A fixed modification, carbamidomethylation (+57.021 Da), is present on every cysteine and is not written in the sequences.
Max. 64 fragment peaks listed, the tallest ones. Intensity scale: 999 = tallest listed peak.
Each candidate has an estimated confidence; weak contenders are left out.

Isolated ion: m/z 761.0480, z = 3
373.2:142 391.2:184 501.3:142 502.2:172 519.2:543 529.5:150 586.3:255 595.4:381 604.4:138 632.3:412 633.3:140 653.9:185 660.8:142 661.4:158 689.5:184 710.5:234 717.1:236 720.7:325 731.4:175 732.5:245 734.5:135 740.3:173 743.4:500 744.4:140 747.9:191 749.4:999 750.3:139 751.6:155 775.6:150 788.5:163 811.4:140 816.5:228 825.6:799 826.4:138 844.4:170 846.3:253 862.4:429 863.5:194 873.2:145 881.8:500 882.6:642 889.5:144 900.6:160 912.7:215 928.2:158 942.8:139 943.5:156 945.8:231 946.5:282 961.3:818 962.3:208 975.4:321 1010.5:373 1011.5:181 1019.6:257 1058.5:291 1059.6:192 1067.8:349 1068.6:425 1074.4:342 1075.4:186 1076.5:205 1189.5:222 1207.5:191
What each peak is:
391.2  y_3 +EDK
519.2  y_4 +Q
632.3  y_5 +L
731.4  y_6 +V
846.3  y_7 +D
961.3  y_8 +D
1074.4  y_9 +L
653.9  y_11++ +TM
710.5  y_12++ +L
912.7  y_15++ +QYI
1019.6  y_17++ +TL
586.3  b_5
749.4  b_6 +Y
862.4  b_7 +I
975.4  b_8 +L
1076.5  b_9 +T
1207.5  b_10 +M
604.4  b_10++
660.8  b_11++ +L
825.6  b_14++ +DDV
881.8  b_15++ +L
1010.5  b_17++ +QE
1067.8  b_18++ +D
502.2  y_4-NH3
844.4  b_7-H2O
595.4  b_10-H2O++
816.5  b_14-H2O++
633.3  y_5 13C
750.3  b_6 13C
863.5  b_7 13C
962.3  y_8 13C
1075.4  y_9 13C
Top candidate: DQTLQYILTMLDDVLQEDK [almost certain]
Theoretical neutral mass: 2280.1195 Da; Precursor mass error: +1.2 ppm; Explained intensity: 60%; Backbone bonds with an ion: 16 of 18; Residues the ladder does not order: D1-Q2, T3-L4

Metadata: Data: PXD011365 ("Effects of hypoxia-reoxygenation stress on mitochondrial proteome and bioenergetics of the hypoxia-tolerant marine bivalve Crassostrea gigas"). This sample is of Magallana gigas origin. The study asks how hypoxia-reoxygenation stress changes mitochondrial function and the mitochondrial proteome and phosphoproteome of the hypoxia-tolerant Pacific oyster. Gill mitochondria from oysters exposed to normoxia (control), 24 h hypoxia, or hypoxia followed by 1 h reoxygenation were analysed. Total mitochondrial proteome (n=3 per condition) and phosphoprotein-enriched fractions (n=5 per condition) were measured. Recorded for this sample: material: gill mitochondria; extract: phosphoprotein-enriched mitochondrial proteins. The protease here was trypsin. Fragment tolerance: 0.5 m/z.